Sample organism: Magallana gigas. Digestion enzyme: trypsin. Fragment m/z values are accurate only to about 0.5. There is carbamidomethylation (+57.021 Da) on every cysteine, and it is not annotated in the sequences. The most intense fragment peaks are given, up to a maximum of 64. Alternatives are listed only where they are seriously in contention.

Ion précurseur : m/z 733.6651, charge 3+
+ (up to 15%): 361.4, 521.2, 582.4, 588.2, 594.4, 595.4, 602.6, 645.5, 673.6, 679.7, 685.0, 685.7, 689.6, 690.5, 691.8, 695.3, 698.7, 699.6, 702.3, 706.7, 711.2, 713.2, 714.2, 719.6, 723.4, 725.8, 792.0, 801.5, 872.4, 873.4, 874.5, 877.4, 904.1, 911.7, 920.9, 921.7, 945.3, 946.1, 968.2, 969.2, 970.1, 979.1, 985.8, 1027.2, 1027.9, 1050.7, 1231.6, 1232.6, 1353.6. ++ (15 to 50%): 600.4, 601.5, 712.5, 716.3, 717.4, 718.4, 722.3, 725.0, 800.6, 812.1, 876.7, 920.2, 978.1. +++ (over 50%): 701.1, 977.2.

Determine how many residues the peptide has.
Its length is 19 residues.

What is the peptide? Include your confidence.
VM[+15.9949]NSEGEM[+15.9949]TEKSEDPKIDK
How sure: firm
Alternative assignments: none

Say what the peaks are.
y_5+: 600.4
y_11++: 645.5
y_14++: 812.1
y_15++: 876.7
y_16++: 920.2
y_17++: 977.2
y_18++: 1050.7
y_18+++: 701.1
b_14++: 800.6
b_18++: 1027.2
y_5-H2O+: 582.4
y_5+ isotope: 601.5

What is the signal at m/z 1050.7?
What appears at m/z 1050.7 is y_18++, namely the last 18 residues (MNSEGEMTEKSEDPKIDK), charge 2+.

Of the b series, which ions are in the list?
b14 and b18.

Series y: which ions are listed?
y5, y11, y14, y15, y16, y17 and y18.

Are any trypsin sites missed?
Count: 2. Location: after K11 and K16.